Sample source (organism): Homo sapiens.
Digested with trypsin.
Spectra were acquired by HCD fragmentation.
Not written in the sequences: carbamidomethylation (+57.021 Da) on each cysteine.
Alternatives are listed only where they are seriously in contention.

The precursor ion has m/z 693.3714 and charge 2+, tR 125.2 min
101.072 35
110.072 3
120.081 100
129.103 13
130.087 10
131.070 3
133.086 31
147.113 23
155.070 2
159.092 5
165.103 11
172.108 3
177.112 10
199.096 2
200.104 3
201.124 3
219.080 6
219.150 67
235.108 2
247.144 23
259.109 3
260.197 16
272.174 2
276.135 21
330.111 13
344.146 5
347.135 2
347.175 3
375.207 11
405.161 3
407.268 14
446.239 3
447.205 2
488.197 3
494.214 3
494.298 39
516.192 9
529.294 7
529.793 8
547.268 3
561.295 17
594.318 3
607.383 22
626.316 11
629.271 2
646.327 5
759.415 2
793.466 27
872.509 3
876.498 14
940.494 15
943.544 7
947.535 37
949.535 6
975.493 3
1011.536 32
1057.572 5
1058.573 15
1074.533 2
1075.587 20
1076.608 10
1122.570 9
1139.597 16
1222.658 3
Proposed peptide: VFQAM(ox)WLSFLK, 99%
Modified residues: oxidation on M5
Monoisotopic mass: 1384.7213 Da
Mass error: +5.0 ppm
Protein match: Nucleolar complex protein 4 homolog (NOC4L, Q9BVI4)
Location: 251-261
Annotation:
y1 147.11
y2 260.20
y3 407.27
y4 494.30
y5 607.38
y6 793.47
y7 940.49
y8 1011.54
y9 1139.60
b2 247.14
b3 375.21
b4 446.24
y1-H2O 129.10
y1-NH3 130.09
y7-CH4SO 876.50
y8-CH4SO 947.54
y9-NH3 1122.57
y9-H2O^2 561.30
y10-CH4SO 1222.66
a2 219.15
QA-CO internal 172.11
QA internal 200.10
LS internal 201.12
AM(ox) internal 219.08
SF internal 235.11
FQ internal 276.14
FQA internal 347.18
AM(ox)W internal 405.16
M(ox)WL internal 447.21
Q immonium 101.07
F immonium 120.08
W immonium 159.09